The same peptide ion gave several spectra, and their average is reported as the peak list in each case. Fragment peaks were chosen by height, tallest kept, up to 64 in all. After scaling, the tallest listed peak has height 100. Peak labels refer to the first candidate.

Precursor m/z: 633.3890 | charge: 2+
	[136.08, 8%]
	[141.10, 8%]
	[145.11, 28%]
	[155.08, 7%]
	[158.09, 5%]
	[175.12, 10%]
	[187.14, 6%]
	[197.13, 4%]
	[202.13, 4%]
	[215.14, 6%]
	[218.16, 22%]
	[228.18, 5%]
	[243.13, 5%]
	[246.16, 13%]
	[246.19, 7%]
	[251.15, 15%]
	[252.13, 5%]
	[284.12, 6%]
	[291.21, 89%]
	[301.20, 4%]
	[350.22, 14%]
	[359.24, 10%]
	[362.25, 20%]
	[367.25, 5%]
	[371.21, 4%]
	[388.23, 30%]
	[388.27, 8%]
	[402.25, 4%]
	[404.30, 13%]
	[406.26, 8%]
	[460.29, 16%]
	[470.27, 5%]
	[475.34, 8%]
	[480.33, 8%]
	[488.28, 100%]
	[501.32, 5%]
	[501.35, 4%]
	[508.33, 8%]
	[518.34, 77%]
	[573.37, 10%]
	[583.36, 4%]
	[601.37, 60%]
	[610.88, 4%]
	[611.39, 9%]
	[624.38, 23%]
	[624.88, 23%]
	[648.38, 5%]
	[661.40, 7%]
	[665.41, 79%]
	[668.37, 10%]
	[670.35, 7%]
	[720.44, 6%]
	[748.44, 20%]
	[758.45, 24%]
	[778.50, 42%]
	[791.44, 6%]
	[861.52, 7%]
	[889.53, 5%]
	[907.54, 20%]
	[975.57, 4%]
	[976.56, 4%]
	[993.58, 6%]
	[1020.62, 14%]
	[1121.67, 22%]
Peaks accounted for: y1 +K[iTRAQ4plex] = 291.21; y3 +LN = 518.34; y4 +F = 665.41; y5 +L = 778.50; y6 +E = 907.54; y7 +L = 1020.62; b1 +[iTRAQ4plex]-T = 246.16; b2 +L = 359.24; b3 +E = 488.28; b4 +L = 601.37; b5 +F = 748.44; b6 +L = 861.52; b7 +N = 975.57; y2-NH3 = 388.23; y3-NH3 = 501.32; y4-NH3 = 648.38; y6-H2O = 889.53; b3-H2O = 470.27; b4-H2O = 583.36; a1 = 218.16; a3 = 460.29; a4 = 573.37; a5 = 720.44; parent-H2O^2 = 624.38; parent-NH3^2 = 624.88; int(LE-CO) = 215.14; int(LE) = 243.13; tag ion = 145.11; b7 13C = 976.56
Top hit: [iTRAQ4plex]-TLELFLNK[iTRAQ4plex], 99%
Chemical formula: C54[13C]6H100N12[15N]2O15 | Matched intensity: 71% | Stretches of unproven order: none

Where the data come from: This sample is of Plasmodium falciparum origin. The fragmentation method was HCD.